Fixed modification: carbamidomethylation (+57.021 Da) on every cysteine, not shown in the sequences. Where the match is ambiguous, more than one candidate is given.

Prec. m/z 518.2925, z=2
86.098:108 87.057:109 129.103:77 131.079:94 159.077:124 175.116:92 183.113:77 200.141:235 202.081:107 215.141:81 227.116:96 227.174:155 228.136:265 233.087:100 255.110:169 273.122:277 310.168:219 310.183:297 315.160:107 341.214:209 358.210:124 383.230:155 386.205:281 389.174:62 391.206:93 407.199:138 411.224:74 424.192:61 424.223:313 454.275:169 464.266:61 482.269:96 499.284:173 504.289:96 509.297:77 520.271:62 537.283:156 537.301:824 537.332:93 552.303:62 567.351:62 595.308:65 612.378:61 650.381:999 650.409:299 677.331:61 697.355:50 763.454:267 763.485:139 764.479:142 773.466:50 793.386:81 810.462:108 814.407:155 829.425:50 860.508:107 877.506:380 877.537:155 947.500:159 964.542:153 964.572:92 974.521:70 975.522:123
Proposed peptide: ASNLLLNYK (99%)
Chemical formula: C47H78N12O14
Error: -5.4 ppm
Share of listed intensity explained: 55%
Bond coverage: 6 of 8
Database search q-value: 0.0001
Protein match: Serine/threonine-protein kinase VRK1 (VRK1, Q99986)
Residues: 180-188
Peaks accounted for:
86.098 108 immonium L/I
87.057 109 immonium N
129.103 77 y1-H2O+
131.079 94 a2+
159.077 124 b2+
175.116 92 ?
183.113 77 ?
200.141 235 internal-NL-CO
202.081 107 internal-SN
215.141 81 ?
227.116 96 ?
227.174 155 internal-LL
228.136 265 internal-NL
233.087 100 ?
255.110 169 b3-H2O+
273.122 277 b3+
310.168 219 ?
310.183 297 ?
315.160 107 ?
341.214 209 ?
358.210 124 a4+
383.230 155 ?
386.205 281 b4+
389.174 62 ?
391.206 93 ?
407.199 138 y3-NH3+
411.224 74 ?
424.192 61 ?
424.223 313 y3+
454.275 169 ?
464.266 61 ?
482.269 96 b5-NH3+
499.284 173 b5+
504.289 96 ?
509.297 77 prec-H2O++
520.271 62 y4-NH3+
537.283 156 ?
537.301 824 y4+
537.332 93 ?
552.303 62 ?
567.351 62 ?
595.308 65 ?
612.378 61 b6+
650.381 999 y5+
650.409 299 ?
677.331 61 ?
697.355 50 ?
763.454 267 ?
763.485 139 y6+
764.479 142 ?
773.466 50 ?
793.386 81 ?
810.462 108 ?
814.407 155 ?
829.425 50 ?
860.508 107 ?
877.506 380 y7+
877.537 155 ?
947.500 159 ?
964.542 153 y8+
964.572 92 ?
974.521 70 ?
975.522 123 ?

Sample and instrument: The biological material was derived from Homo sapiens. Conditions of this sample: strain: induced pluripotent stem cell line 606A1, passage 46; material: cell lysate. The protein sample was treated with trypsin for digestion. Note that the instrument was TripleTOF 5600.